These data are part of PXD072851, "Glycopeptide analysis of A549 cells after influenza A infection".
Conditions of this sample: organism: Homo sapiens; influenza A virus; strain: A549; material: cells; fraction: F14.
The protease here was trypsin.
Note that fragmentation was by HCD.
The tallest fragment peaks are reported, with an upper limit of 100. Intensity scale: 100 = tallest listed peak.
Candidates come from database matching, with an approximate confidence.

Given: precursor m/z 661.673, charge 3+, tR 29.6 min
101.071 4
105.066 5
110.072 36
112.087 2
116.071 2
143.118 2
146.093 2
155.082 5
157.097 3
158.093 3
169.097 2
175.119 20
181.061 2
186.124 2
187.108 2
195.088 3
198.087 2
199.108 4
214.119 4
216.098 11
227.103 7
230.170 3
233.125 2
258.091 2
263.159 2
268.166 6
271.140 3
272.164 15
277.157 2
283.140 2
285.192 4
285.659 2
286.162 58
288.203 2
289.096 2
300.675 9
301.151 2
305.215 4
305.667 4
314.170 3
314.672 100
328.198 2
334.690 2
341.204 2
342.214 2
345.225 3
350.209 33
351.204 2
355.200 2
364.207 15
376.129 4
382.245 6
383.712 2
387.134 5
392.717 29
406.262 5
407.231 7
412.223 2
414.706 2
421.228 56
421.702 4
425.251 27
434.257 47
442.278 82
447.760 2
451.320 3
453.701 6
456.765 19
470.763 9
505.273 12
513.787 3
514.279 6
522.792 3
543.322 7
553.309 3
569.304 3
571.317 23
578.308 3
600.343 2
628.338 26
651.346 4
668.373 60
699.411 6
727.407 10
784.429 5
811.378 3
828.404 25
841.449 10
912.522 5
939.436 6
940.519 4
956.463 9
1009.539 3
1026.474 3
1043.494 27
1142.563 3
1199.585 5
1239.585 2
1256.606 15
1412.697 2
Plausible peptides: {"[TMTpro]-EHGVGGVSQC[Carbamidomethyl]PEPGLR": "99%"}
Molecular formula: C77[13C]7H136N24[15N]2O27S
Explained intensity: 86%
Bonds covered: 15 of 15
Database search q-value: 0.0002
Measured neutral mass: 1981.997 Da
Order taken from the database: none
Labelled peaks: imm. Q 101.07 | imm. H 110.07 | imm. R-NH3 112.09 | int PG 155.08 | int GV 157.10 | y1-NH3 158.09 | int VS-H2O 169.10 | y1 175.12 | int VS 187.11 | int HG 195.09 | int SQ-H2O 198.09 | int PE-CO 199.11 | int GVG 214.12 | int SQ 216.10 | int PE 227.10 | int C[Carbamidomethyl]P 258.09 | int PGL 268.17 | int GVGG 271.14 | b2-H2O 2+ 277.16 | b2 2+ 286.16 | y2 288.20 | int QC[Carbamidomethyl] 289.10 | int GGVS 301.15 | intact tag 305.22 | b3-H2O 2+ 305.67 | b3 2+ 314.67 | y3-NH3 328.20 | y6 2+ 334.69 | y3 345.23 | b4-H2O 2+ 355.20 | b4 2+ 364.21 | int SQC[Carbamidomethyl] 376.13 | b5-H2O 2+ 383.71 | int C[Carbamidomethyl]PE 387.13 | b5 2+ 392.72 | a1 406.26 | b6-H2O 2+ 412.22 | y7 2+ 414.71 | b6 2+ 421.23 | y4-NH3 425.25 | b1 434.26 | y4 442.28 | b7 2+ 470.76 | b8-H2O 2+ 505.27 | b8 2+ 514.28 | a2 543.32 | b2-H2O 553.31 | b9-H2O 2+ 569.30 | b2 571.32 | b9 2+ 578.31 | a3 600.34 | b3 628.34 | y6-NH3 651.35 | y6 668.37 | a4 699.41 | b4 727.41 | b5 784.43 | y7-NH3 811.38 | y7 828.40 | b6 841.45 | a7 912.52 | y8-NH3 939.44 | b7 940.52 | y8 956.46 | b8-H2O 1009.54 | y9-NH3 1026.47 | y9 1043.49 | y10 1142.56 | y11 1199.59 | y12-NH3 1239.59 | y12 1256.61 | b11 1412.70